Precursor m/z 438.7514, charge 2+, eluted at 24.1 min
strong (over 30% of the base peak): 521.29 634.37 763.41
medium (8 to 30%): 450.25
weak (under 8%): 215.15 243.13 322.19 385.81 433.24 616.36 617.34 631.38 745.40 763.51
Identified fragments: b2 243.13; y2 322.19; y3 450.25; y4 521.29; y5-17 617.34; y5 634.37; y6-18 745.40; y6 763.41
Suggested sequence: LELAQFR
ID confidence: high, 99%
Other possibilities: -
Error: +2.0 ppm; Bonds covered: 5 of 6; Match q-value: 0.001; Protein: ATP synthase subunit alpha (atp1, A0A222AK68); Position in protein: 390-396; Protein's organism: Phytophthora nicotianae; Stretches of unproven order: F6-R7

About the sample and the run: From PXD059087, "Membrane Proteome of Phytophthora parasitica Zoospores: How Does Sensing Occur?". The origin of the sample is Phytophthora nicotianae. Recorded for this sample: material: zoospore cell body membrane fraction; time: zoospore stage; medium: V8 liquid medium, then 2% water agar for 7 days, zoospores released in water; extract: membrane-enriched (Mem-PER), SDS-PAGE gel band in-gel tryptic digest. Peptides were generated by digestion with trypsin. The mass spectrometer used for acquisition was timsTOF Pro.